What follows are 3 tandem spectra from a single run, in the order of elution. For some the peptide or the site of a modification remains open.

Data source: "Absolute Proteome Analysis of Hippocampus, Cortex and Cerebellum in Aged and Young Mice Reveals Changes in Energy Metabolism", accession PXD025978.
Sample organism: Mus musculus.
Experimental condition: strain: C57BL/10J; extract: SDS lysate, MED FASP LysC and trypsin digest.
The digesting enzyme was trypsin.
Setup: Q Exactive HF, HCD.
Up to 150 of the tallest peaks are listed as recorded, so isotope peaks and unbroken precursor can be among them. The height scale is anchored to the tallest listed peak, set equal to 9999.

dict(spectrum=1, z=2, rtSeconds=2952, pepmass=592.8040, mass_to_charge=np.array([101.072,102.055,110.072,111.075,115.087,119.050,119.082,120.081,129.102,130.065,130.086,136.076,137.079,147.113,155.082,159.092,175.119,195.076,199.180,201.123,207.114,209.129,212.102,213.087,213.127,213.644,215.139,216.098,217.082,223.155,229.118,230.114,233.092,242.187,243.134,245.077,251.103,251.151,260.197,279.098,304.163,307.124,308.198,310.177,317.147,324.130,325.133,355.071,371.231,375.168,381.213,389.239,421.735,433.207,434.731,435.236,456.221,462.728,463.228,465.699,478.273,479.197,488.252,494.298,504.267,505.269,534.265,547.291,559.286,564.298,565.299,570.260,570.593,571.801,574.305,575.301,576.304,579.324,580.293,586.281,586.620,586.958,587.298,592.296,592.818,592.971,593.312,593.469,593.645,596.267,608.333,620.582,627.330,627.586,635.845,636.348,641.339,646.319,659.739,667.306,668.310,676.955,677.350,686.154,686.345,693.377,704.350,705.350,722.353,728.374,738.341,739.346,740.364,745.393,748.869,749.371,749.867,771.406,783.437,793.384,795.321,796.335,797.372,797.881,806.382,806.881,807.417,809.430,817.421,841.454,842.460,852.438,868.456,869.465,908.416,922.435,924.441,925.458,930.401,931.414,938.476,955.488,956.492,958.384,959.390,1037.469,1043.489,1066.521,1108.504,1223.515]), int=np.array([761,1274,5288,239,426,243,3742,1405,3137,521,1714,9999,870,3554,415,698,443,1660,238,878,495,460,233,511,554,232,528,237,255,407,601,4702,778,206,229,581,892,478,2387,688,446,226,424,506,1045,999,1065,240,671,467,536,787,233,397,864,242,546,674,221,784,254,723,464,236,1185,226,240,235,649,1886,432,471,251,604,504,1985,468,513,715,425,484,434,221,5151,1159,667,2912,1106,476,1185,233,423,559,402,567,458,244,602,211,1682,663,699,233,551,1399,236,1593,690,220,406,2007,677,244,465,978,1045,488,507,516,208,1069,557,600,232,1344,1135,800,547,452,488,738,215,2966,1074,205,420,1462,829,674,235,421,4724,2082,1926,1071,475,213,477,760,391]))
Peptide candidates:
  TQSPYNLAYK | almost certain
Matched intensity: 31% | Residues whose order the peaks leave open: T1-Q2, Y5-N6
Assignments: imm(Y) (136.076), y8 (955.488), b2 (230.114), y1 (147.113), y1-H2O (129.102), y7 (868.456), y8 13C (956.492), y1-NH3 (130.086), y7 13C (869.465), b3 (317.147), imm(Y) 13C (137.079), y7 2+ (434.731), imm(Q) (101.072), internal-PYNLA (559.286), y3 (381.213), b2-NH3 (213.087), y6 (771.406), y2 (310.177), y9-NH3 (1066.521), internal-PYN (375.168), internal-PYNL (488.252), y7 2+ 13C (435.236), y4 (494.298), b2-H2O (212.102), internal-PYNLAY (722.353)

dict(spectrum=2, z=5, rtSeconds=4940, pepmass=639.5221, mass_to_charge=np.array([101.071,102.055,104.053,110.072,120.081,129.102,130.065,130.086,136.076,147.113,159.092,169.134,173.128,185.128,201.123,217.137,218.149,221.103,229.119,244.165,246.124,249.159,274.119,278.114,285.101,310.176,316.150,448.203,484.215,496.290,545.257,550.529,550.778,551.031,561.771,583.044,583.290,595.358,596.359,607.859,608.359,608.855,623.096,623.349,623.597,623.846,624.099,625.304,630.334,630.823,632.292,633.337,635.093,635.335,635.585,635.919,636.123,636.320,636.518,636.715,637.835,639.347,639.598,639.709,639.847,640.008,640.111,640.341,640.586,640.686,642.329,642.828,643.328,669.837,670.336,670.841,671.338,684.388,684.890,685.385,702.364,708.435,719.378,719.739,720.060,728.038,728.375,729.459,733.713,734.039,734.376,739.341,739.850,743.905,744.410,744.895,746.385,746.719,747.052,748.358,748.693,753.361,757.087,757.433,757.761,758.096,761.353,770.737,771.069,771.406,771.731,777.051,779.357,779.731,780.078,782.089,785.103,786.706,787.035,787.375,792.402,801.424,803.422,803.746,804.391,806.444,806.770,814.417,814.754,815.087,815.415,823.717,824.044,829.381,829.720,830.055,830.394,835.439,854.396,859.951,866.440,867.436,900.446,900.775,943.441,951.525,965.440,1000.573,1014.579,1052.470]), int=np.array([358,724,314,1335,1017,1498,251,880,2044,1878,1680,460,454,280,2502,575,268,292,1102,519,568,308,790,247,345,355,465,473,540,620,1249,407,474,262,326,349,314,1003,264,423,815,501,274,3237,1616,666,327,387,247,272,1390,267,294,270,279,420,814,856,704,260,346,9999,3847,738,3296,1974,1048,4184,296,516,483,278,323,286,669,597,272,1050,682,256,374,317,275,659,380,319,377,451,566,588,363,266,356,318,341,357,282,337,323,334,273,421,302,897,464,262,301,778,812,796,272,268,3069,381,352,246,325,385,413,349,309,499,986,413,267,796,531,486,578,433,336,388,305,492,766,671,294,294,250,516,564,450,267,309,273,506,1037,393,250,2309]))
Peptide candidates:
  LRPEVLQDLREHT[Dehydrated]EFTDHELQEWYK | less likely
  LRPEVLQDLREHTEFTD[Dehydrated]HELQEWYK | less likely
  LRPEVLQDLREHTE[Dehydrated]FTDHELQEWYK | less likely
  LRPEVLQDLREHTEFT[Dehydrated]DHELQEWYK | less likely
Assignments (best match): imm(Y) (136.076), y1 (147.113), imm(W) (159.092), y1-H2O (129.102), imm(H) (110.072), imm(F) (120.081), b5 (595.358), y1-NH3 (130.086), p-NH3 5+ 13C (636.320), p-NH3 5+ (636.123), y19 3+ 13C (829.720), imm(E) (102.055), p-NH3 5+ 13C2 (636.518), y19 3+ 13C2 (830.055), b4 (496.290), b20 3+ 13C (814.754), b18 3+ (733.713), y6 (866.440), b8 (951.525), y19 3+ (829.381), b20 3+ (814.417), y6 13C (867.436), b20 3+ 13C2 (815.087), y5 (753.361), p-H2O 5+ (635.919), y18 3+ 13C (787.035), y4 (625.304), y18 3+ (786.706), imm(Q) (101.071), y2 (310.176), y18 3+ 13C2 (787.375), b12 2+ 13C (744.410), b20 3+ 13C3 (815.415), y11 2+ (748.358), b12 2+ (743.905), b6 (708.435), y19 3+ 13C3 (830.394), y11-H2O 2+ (739.341), b5 13C (596.359), p-NH3 5+ 13C3 (636.715), y13 2+ (854.396)

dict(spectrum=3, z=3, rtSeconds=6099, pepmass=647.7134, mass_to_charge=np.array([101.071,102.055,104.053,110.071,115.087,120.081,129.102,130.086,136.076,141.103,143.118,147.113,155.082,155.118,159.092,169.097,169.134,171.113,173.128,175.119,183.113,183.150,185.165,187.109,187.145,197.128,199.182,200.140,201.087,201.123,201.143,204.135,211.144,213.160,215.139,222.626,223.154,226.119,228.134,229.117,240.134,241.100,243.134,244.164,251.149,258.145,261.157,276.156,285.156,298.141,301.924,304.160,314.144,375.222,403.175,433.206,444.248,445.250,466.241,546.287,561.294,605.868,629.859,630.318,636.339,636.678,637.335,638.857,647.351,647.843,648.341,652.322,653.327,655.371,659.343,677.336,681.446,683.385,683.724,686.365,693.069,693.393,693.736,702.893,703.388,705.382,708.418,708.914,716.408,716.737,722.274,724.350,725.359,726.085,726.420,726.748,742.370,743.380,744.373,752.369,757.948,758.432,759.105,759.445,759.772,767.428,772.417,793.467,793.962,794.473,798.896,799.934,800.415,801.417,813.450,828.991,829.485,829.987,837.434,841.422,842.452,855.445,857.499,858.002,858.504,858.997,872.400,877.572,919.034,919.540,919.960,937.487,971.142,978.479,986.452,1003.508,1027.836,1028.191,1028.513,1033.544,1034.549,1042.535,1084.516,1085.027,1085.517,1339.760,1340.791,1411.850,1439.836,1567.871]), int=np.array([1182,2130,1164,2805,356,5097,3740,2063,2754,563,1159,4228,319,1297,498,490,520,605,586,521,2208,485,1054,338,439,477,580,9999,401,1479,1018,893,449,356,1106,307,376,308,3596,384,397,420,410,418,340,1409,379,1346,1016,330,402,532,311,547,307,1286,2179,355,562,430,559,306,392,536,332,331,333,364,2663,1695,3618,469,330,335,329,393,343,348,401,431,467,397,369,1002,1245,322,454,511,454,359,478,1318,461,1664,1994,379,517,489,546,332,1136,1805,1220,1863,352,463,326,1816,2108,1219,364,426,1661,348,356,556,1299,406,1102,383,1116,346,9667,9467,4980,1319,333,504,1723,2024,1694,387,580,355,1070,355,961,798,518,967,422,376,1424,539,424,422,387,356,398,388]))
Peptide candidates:
  NLGAAVLRIPVLYGEVEK | almost certain
Matched intensity: 43% | Residues whose order the peaks leave open: N1-L2, L7-I9, P10-V11, G14-E15
Assignments: a2 (200.140), y16 2+ (857.499), y16 2+ 13C (858.002), y16 2+ 13C2 (858.504), y1 (147.113), y1-H2O (129.102), b2 (228.134), imm(Y) (136.076), imm(E) (102.055), y14 2+ 13C (793.962), y1-NH3 (130.086), y14 2+ (793.467), y2-H2O (258.145), y2 (276.156), y6 (724.350), y13 2+ (757.948), y7 (837.434), a2 13C (201.143), b3 (285.156), y9 (1033.544), y5 (561.294), y15 2+ (828.991), y3 (375.222), y12 2+ 13C (708.914), y6 13C (725.359), y12 2+ (708.418), y9 13C (1034.549), internal-PVLYGE (659.343)